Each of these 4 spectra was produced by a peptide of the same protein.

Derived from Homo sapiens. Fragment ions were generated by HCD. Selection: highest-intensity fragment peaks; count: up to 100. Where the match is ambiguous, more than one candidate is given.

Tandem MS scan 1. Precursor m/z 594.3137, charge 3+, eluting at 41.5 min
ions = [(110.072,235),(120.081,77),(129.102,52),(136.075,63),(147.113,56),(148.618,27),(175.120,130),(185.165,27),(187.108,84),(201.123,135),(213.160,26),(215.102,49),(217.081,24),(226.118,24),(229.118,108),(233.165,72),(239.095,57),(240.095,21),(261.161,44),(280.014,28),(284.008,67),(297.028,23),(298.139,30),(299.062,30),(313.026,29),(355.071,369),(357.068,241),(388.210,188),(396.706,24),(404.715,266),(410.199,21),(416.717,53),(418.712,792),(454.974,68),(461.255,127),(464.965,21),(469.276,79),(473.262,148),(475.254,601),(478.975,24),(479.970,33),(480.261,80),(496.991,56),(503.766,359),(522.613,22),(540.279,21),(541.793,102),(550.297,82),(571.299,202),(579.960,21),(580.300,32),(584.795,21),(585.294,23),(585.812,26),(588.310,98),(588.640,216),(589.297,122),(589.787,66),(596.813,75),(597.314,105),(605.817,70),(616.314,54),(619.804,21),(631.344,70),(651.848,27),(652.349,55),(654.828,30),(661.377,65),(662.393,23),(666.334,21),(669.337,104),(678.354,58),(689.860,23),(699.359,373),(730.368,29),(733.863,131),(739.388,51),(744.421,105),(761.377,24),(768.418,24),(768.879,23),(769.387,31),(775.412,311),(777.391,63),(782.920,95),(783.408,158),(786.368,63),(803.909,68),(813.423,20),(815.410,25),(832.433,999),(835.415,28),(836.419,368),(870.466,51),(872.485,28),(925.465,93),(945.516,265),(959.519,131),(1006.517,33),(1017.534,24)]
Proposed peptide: RWVEQHLGPQFVER (near certain, 99%)
What each peak is:
- 110.072: immonium H
- 120.081: immonium F
- 175.120: y1
- 201.123: internal VE-CO
- 226.118: internal PQ
- 229.118: internal VE
- 388.210: y6^2
- 410.199: b6-NH3^2
- 416.717: y7^2
- 418.712: b6^2
- 473.262: y8^2
- 475.254: b7^2
- 503.766: b8^2
- 541.793: y9^2
- 550.297: y4
- 571.299: b4
- 588.310: precursor-H2O^3
- 588.640: precursor-NH3^3
- 596.813: y10-H2O^2
- 597.314: y10-NH3^2
- 605.817: y10^2
- 616.314: b10^2
- 678.354: y5
- 689.860: b11^2
- 699.359: b5
- 739.388: b12^2
- 775.412: y6
- 803.909: b13^2
- 815.410: y7-NH3
- 832.433: y7
- 836.419: b6
- 945.516: y8
- 1006.517: b8

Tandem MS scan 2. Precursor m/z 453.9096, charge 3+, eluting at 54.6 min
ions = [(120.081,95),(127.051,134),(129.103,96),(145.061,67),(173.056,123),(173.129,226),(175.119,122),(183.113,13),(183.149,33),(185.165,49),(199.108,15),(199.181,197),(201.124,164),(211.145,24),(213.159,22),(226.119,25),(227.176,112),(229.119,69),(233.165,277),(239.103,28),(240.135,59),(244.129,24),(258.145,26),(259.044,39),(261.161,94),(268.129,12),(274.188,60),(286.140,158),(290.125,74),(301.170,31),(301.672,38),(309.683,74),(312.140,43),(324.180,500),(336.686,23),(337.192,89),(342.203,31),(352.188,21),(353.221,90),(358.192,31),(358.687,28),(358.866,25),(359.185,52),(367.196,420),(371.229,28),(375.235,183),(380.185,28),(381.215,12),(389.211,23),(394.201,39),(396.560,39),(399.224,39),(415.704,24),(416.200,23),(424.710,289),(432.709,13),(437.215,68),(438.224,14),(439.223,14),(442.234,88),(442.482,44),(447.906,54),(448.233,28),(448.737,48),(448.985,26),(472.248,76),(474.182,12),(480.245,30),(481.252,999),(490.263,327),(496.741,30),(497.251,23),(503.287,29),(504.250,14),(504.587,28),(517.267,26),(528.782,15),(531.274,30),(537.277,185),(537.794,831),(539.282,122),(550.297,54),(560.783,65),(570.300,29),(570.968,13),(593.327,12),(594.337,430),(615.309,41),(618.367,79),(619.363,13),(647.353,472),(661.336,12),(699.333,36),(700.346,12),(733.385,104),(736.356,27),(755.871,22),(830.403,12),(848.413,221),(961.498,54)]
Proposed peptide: GDLLIDDKDTVR (near certain, 99%)
What each peak is:
- 145.061: a2
- 173.056: b2
- 173.129: internal TV-CO
- 175.119: y1
- 183.113: internal TV-H2O
- 199.181: internal LL-CO
- 201.124: internal TV
- 227.176: internal LL
- 229.119: internal DL
- 244.129: internal DK
- 258.145: a3
- 268.129: b3-H2O
- 274.188: y2
- 286.140: b3
- 301.170: y5-NH3^2
- 309.683: y5^2
- 342.203: internal DLL
- 358.192: y6-H2O^2
- 358.687: y6-NH3^2
- 358.866: y9^3
- 367.196: y6^2
- 371.229: a4
- 375.235: y3
- 381.215: b4-H2O
- 396.560: y10^3
- 399.224: b4
- 415.704: y7-H2O^2
- 416.200: y7-NH3^2
- 424.710: y7^2
- 447.906: precursor-H2O^3
- 448.233: precursor-NH3^3
- 472.248: y4-H2O
- 474.182: internal DDKD
- 481.252: y8^2
- 490.263: y4
- 537.794: y9^2
- 594.337: y10^2
- 733.385: y6
- 830.403: y7-H2O
- 848.413: y7
- 961.498: y8

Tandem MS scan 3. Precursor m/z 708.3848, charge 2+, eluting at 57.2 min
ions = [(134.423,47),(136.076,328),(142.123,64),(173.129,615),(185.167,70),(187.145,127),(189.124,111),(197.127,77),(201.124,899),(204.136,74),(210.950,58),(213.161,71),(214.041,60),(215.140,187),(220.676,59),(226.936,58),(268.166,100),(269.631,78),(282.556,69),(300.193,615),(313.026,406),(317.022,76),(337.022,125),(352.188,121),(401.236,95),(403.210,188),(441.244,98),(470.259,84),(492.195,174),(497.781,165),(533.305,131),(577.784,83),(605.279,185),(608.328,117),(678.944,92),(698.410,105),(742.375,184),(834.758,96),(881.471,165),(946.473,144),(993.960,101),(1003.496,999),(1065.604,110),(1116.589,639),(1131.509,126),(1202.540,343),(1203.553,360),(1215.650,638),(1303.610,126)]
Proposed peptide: TVVLGDLLIDDKD (near certain, 99%)
What each peak is:
- 173.129: a2
- 185.167: internal VL-CO
- 201.124: b2
- 213.161: internal VL
- 300.193: b3
- 492.195: y4
- 605.279: y5
- 608.328: y11^2
- 698.410: b7
- 946.473: y8
- 1003.496: y9
- 1116.589: y10
- 1215.650: y11

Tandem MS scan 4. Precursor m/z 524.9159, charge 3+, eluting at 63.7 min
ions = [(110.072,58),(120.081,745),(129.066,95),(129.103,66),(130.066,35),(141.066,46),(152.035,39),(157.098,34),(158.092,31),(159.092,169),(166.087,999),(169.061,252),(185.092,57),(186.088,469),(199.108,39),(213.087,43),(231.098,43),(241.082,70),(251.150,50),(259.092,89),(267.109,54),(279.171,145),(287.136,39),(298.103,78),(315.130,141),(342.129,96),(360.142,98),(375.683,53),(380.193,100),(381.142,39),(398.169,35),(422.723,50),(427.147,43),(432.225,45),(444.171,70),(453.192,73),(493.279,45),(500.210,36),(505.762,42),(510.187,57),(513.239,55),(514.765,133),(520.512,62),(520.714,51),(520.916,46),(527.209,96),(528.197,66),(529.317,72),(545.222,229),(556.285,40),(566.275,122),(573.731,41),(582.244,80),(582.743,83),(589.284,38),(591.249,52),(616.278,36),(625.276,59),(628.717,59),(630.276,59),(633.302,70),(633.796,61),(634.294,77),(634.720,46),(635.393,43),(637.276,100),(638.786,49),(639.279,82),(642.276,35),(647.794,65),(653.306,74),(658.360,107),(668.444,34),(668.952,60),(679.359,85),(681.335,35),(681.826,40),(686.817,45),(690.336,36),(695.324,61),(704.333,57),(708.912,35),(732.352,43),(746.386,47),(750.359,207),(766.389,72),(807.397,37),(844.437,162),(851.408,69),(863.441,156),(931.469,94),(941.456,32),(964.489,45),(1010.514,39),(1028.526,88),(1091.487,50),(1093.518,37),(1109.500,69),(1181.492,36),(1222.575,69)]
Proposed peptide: GQEETPSWEHILF (near certain, 99%)
What each peak is:
- 110.072: immonium H
- 120.081: immonium F
- 157.098: internal PS-CO
- 158.092: a2
- 159.092: immonium W
- 166.087: y1
- 169.061: b2-NH3
- 185.092: internal PS
- 186.088: b2
- 199.108: internal TP
- 213.087: internal ET-H2O
- 231.098: internal ET
- 241.082: internal EE-H2O
- 251.150: internal HI
- 259.092: internal EE
- 267.109: internal EH
- 279.171: y2
- 287.136: a3
- 298.103: b3-NH3
- 315.130: b3
- 342.129: internal EET-H2O
- 360.142: internal EET
- 380.193: internal EHI
- 422.723: y6^2
- 427.147: b4-NH3
- 444.171: b4
- 453.192: internal WEH
- 493.279: internal EHIL
- 505.762: y8-H2O^2
- 514.765: y8^2
- 527.209: b5-H2O
- 528.197: b5-NH3
- 529.317: y4
- 545.222: b5
- 556.285: y9-H2O^2
- 566.275: internal WEHI
- 582.244: b10-H2O^2
- 582.743: b10-H2O^2 M+1
- 591.249: b10^2
- 637.276: internal PSWEH
- 638.786: b11-H2O^2
- 639.279: b11-NH3^2
- 642.276: b6
- 647.794: b11^2
- 658.360: y5
- 695.324: b12-H2O^2
- 704.333: b12^2
- 750.359: internal PSWEHI
- 844.437: y6
- 931.469: y7
- 1010.514: y8-H2O
- 1028.526: y8
- 1181.492: b10

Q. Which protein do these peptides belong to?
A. 5'(3')-deoxyribonucleotidase, cytosolic type (NT5C, Q8TCD5).

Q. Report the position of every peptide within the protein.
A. RWVEQHLGPQFVER (114-127), TVVLGDLLIDDKD (135-147), GDLLIDDKDTVR (139-150), GQEETPSWEHILF (151-163).

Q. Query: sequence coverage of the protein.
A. 21% coverage, from 43 of 201 residues.